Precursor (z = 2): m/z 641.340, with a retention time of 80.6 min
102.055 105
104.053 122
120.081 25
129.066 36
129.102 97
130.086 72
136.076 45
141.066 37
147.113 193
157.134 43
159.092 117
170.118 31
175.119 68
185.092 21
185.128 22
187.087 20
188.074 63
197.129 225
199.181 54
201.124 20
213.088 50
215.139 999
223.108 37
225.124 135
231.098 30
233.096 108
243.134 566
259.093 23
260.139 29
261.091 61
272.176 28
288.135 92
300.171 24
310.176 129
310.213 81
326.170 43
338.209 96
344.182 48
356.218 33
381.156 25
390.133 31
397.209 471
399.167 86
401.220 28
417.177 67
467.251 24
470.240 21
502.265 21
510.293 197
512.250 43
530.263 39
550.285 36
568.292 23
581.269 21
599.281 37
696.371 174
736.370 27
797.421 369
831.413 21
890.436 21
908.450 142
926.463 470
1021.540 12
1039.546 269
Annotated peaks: 147.113 is y1 +K; 310.176 is y2 +Y; 397.209 is y3 +S; 510.293 is y4 +I; 696.371 is y5 +W; 797.421 is y6 +T; 926.463 is y7 +E; 1039.546 is y8 +I; 243.134 is b2 +EL; 356.218 is b3 +I; 129.102 is y1-H2O; 130.086 is y1-NH3; 908.450 is y7-H2O; 1021.540 is y8-H2O; 225.124 is b2-H2O; 338.209 is b3-H2O; 467.251 is b4-H2O; 568.292 is b5-H2O; 102.055 is a1; 215.139 is a2; 201.124 is internal IS; 213.088 is internal ET-H2O; 231.098 is internal ET; 260.139 is internal TW-CO; 272.176 is internal WI-CO; 288.135 is internal TW; 300.171 is internal WI; 326.170 is internal IET-H2O; 344.182 is internal IET; 399.167 is internal ETW-H2O; 401.220 is internal TWI; 417.177 is internal ETW; 530.263 is internal IETW; 136.076 is Imm-Y; 159.092 is Imm-W
Interpretation: ELIETWISYK
Confidence: very high
Molecular formula: C61H92N12O18
Explained intensity: 79%
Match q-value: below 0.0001
Measured neutral mass: 1280.665 Da
Order not shown by the fragments: E1-L2

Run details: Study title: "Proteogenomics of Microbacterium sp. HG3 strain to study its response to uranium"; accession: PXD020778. Material from Microbacterium sp. was analysed. Conditions of this sample: strain: HG3. Digestion enzyme: trypsin. Data were collected on Q Exactive HF.